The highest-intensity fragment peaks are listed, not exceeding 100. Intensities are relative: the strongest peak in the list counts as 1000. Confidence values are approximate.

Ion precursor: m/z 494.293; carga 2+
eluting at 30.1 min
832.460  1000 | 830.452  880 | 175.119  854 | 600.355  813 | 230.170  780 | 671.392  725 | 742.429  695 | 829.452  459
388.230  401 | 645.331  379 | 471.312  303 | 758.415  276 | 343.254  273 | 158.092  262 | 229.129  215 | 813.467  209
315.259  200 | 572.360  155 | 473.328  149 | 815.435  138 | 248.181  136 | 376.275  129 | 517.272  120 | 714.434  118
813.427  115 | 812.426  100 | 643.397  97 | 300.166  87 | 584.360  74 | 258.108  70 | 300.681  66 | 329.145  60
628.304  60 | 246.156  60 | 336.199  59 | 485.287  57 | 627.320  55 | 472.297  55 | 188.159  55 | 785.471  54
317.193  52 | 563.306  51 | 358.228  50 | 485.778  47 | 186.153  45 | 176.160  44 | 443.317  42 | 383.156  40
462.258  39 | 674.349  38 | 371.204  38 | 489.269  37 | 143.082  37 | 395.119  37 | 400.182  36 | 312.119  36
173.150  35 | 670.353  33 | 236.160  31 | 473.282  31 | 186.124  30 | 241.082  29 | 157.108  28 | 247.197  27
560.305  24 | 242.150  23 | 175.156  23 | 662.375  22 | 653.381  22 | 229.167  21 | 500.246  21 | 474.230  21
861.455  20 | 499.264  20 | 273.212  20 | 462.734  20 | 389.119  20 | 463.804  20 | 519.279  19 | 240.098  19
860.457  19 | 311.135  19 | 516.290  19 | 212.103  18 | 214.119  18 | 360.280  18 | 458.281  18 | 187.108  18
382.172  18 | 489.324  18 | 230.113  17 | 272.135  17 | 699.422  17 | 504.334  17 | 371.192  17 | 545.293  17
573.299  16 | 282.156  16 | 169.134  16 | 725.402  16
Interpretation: (+229.16)-LQEAAAR
ID confidence: near certain
Lower-ranked matches: none in contention
PTMs: a TMT 6/10/11-plex tag on the N-terminus; Formula: C39[13C]4H75N12[15N]O13; Calculated mass: 986.5712 Da; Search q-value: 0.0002; From protein: Lamin Dm0 (Lam, P08928); Residues: 297-303; Organism: Drosophila melanogaster; Observed mass: 986.571 Da; Stretches of unproven order: none
Fragment matches:
y1: 175.119
b3: 600.355
cleaved tag: 230.170
b4: 671.392
b5: 742.429
y4: 388.230
y6: 645.331
b2: 471.312
b1: 343.254
y1-NH3: 158.092
y2-NH3: 229.129
b6: 813.467
a1: 315.259
a3: 572.360
y5: 517.272
a5: 714.434
a4: 643.397
y3-NH3: 300.166
int QE: 258.108
int QEA: 329.145
y6-NH3: 628.304
y2: 246.156
precursor-H2O^2: 485.287
y6-H2O: 627.320
a6: 785.471
y3: 317.193
precursor-NH3^2: 485.778
a2: 443.317
y4-NH3: 371.204
int AA: 143.082
int QEAA: 400.182
y1-H2O: 157.108
b4-H2O: 653.381
y5-NH3: 500.246
y5-H2O: 499.264
int QE-H2O: 240.098
int QEA-H2O: 311.135
int AAA: 214.119
int QE-CO: 230.113
b5-NH3: 725.402

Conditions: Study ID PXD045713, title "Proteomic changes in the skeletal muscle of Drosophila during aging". Organism(s): Drosophila melanogaster. Experimental condition: run type: fraction series; strain: w1118; material: thorax (skeletal muscle), male; mixed conditions: age 1 week and 8 weeks; fraction: 12. The peptides result from digestion with trypsin. These are HCD spectra acquired on Orbitrap Fusion.